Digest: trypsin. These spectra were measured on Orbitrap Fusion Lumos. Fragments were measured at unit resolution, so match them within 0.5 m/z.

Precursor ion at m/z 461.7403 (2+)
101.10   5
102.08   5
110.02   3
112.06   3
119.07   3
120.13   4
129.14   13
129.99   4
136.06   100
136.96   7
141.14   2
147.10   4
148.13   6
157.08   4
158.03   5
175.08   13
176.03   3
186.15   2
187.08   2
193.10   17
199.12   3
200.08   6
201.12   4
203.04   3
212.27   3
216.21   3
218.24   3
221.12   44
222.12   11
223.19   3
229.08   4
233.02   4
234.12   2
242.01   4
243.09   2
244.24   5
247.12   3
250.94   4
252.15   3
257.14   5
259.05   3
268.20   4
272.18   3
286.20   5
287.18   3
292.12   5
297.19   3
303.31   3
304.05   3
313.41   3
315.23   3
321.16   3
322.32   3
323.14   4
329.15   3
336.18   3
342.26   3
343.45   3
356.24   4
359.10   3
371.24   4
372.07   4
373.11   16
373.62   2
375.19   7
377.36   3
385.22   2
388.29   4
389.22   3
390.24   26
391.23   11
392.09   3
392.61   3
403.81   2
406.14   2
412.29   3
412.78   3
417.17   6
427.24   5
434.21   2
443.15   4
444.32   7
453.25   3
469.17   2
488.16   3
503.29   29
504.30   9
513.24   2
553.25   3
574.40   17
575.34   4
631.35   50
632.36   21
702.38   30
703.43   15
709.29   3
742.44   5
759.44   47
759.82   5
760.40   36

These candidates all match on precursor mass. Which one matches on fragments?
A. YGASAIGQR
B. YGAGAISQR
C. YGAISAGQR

B, namely YGAGAISQR. Matched fragment ions of the b and y series: 8 for A, 12 for B and 8 for C.

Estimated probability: 0.99
Ion assignments:
y1-H2O: 157.08
y1: 175.08
a2: 193.10
b2: 221.12
y2-NH3: 286.20
b3: 292.12
y3-NH3: 373.11
y3: 390.24
y4: 503.29
y4 13C: 504.30
y5: 574.40
y5 13C: 575.34
y6: 631.35
y6 13C: 632.36
y7: 702.38
y7 13C: 703.43
y8-NH3: 742.44
y8: 759.44